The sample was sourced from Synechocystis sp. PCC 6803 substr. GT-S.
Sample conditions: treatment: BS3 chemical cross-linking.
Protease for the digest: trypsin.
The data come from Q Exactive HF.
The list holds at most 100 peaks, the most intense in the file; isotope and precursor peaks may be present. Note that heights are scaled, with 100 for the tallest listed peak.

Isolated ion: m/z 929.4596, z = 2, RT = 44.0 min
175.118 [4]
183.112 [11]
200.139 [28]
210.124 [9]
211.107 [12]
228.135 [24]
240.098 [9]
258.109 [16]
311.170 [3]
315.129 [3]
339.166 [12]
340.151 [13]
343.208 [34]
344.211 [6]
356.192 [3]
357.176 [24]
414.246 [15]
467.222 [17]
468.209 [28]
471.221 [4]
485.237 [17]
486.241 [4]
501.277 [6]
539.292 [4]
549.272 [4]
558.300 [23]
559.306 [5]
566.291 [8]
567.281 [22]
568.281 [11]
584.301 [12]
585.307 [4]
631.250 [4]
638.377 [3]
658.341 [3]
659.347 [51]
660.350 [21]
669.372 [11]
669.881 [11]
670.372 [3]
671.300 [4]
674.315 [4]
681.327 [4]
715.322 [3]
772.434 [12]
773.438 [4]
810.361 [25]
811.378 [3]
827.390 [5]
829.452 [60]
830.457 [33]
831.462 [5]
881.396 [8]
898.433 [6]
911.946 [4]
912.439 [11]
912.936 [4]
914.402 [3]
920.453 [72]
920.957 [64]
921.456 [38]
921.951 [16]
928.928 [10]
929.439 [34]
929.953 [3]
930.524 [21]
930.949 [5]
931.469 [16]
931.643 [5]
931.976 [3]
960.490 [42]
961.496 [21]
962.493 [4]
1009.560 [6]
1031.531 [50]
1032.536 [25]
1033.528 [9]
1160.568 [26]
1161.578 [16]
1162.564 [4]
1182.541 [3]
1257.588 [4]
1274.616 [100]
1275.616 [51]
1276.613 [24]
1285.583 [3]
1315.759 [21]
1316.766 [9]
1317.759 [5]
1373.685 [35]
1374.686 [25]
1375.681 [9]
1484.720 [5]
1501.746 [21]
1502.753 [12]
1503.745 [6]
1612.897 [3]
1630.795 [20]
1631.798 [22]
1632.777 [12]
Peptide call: QVEQVNEAMGITGSAPAR
Probability correct: 0.99
Also possible: -
Modified residues: none
Mass error: -0.2 ppm
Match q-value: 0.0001
Protein: DNA-directed RNA polymerase subunit beta' (rpoC2, P73334)
Position in protein: 1144-1161
Matched peaks: 1274.62: y13 | 920.45: prec-H2O(2+) | 920.96: prec-H2O(2+) 13C | 829.45: y9 | 1275.62: y13 13C | 659.35: y7 | 1031.53: y11 | 960.49: y10 | 921.46: prec-H2O(2+) 13C2 | 1373.69: y14 | 343.21: y3 | 830.46: y9 13C | 200.14: a2 | 468.21: b4-NH3 | 1160.57: y12 | 1374.69: y14 13C | 810.36: b7-NH3 | 1032.54: y11 13C | 357.18: b3 | 228.14: b2 | 1276.61: y13 13C2 | 558.30: y6 | 567.28: b5-NH3 | 1631.80: y16 13C | 660.35: y7 13C | 961.50: y10 13C | 1501.75: y15 | 1630.80: y16 | 485.24: b4 | 467.22: b4-H2O | 258.11: int(EQ) | 1161.58: y12 13C | 921.95: prec-H2O(2+) 13C3 | 414.25: y4 | 340.15: b3-NH3 | 772.43: y8 | 1502.75: y15 13C | 339.17: b3-H2O | 211.11: b2-NH3 | 584.30: b5 | 568.28: b5-NH3 13C | 210.12: b2-H2O | 240.10: int(EQ-H2O) | 1375.68: y14 13C2 | 881.40: b8-NH3 | 566.29: b5-H2O | 501.28: y5 | 344.21: y3 13C | 898.43: b8 | 1503.75: y15 13C2 | 831.46: y9 13C2 | 559.31: y6 13C | 1484.72: y15-NH3 | 827.39: b7 | 585.31: b5 13C | 962.49: y10 13C2 | 471.22: int(EQVN) | 681.33: b6-NH3 | 175.12: y1 | 486.24: b4 13C | 1257.59: y13-NH3 | 773.44: y8 13C | 315.13: int(NEA) | 1182.54: b11-NH3